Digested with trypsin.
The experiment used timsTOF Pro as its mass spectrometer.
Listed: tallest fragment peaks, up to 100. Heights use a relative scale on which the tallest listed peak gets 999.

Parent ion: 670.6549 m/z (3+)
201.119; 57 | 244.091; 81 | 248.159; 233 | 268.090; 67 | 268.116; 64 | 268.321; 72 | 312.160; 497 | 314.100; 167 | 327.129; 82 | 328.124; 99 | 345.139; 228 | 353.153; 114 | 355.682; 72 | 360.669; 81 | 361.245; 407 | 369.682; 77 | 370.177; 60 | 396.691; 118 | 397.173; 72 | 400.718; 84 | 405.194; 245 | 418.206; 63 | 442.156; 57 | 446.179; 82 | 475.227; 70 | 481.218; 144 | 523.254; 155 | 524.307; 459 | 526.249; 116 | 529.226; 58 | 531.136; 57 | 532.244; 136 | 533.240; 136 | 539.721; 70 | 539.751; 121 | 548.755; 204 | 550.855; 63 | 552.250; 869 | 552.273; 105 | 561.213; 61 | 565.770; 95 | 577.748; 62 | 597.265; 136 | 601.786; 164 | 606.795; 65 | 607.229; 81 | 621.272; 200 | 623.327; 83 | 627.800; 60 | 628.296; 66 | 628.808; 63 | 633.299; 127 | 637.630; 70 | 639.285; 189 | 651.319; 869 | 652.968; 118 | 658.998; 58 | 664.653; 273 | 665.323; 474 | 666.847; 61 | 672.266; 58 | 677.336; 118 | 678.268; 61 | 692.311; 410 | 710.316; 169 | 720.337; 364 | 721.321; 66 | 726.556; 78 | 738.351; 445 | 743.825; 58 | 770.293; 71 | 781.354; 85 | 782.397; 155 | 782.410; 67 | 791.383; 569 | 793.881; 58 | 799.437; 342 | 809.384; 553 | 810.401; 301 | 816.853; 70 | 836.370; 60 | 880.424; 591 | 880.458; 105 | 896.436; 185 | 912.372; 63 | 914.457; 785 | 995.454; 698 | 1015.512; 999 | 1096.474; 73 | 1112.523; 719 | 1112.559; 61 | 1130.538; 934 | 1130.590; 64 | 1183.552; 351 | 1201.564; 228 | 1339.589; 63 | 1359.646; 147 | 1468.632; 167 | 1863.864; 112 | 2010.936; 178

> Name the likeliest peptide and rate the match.
GAHSQAVSAADTDQFYLTK (confidence 0.99)

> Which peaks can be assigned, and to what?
{"1015.51": "y8", "1130.54": "y9", "552.25": "b6", "651.32": "b7", "914.46": "y7", "1112.52": "y9-H2O", "995.45": "b11", "880.42": "b10", "791.38": "b9-H2O", "809.38": "b9", "524.31": "y4", "738.35": "b8", "361.25": "y3", "720.34": "b8-H2O", "1183.55": "y10-H2O", "799.44": "y6", "664.65": "prec-H2O³⁺", "405.19": "b9²⁺", "248.16": "y2", "345.14": "int(TDQ)", "1201.56": "y10", "548.76": "b12²⁺", "896.44": "y7-H2O", "1468.63": "b15-H2O", "1359.65": "y12", "481.22": "b5", "597.27": "b13-H2O²⁺", "633.30": "b7-H2O", "539.75": "b12-H2O²⁺", "396.69": "b9-NH3²⁺", "353.15": "b4", "1863.86": "b18", "565.77": "y9²⁺", "623.33": "a7", "327.13": "int(TDQ-H2O)", "244.09": "int(DQ)", "360.67": "b8-H2O²⁺", "369.68": "b8²⁺", "816.85": "b16-NH3²⁺", "782.41": "y6-NH3", "628.30": "y11-NH3²⁺", "721.32": "b8-NH3", "268.12": "b6-NH3²⁺", "1339.59": "b14", "627.80": "y11-H2O²⁺", "743.83": "b15²⁺"}

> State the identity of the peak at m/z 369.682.
At m/z 369.682 the ion is b8²⁺, which denotes the first 8 residues (GAHSQAVS), charge 2+.

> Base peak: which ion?
m/z 1015.512 is assigned as y8, that is, the last 8 residues (TDQFYLTK), charge 1+.